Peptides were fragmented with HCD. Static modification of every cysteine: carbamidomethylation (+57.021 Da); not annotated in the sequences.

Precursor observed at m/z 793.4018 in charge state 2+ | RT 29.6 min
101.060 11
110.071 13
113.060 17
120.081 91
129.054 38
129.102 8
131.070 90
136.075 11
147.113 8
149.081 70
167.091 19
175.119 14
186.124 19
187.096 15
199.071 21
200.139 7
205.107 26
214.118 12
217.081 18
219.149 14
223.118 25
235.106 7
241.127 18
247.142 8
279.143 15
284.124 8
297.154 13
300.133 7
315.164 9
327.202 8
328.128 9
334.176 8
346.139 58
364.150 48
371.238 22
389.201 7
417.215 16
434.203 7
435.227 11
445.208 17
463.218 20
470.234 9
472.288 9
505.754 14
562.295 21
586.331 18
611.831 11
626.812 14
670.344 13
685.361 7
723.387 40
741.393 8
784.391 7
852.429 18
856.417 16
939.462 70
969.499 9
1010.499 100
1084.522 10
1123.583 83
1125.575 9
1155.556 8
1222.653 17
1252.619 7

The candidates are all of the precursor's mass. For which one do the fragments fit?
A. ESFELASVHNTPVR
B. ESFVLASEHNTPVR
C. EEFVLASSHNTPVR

Chosen: B (ESFVLASEHNTPVR). Matched b and y ion counts: 10 for A, 18 for B and 5 for C.

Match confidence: 99%
Assignments:
y(1): 175.119
y(3): 371.238
y(4): 472.288
y(5): 586.331
y(6): 723.387
y(7): 852.429
y(8): 939.462
y(8)++: 470.234
y(9): 1010.499
y(9)++: 505.754
y(10): 1123.583
y(10)++: 562.295
y(11): 1222.653
y(11)++: 611.831
y(12)++: 685.361
b(2): 217.081
b(3): 364.150
b(4): 463.218
b(2)-H2O: 199.071
b(3)-H2O: 346.139
b(4)-H2O: 445.208
parent-H2O++: 784.391
FV-CO internal: 219.149
SF internal: 235.106
FV internal: 247.142
SFV internal: 334.176
immonium H: 110.071
immonium F: 120.081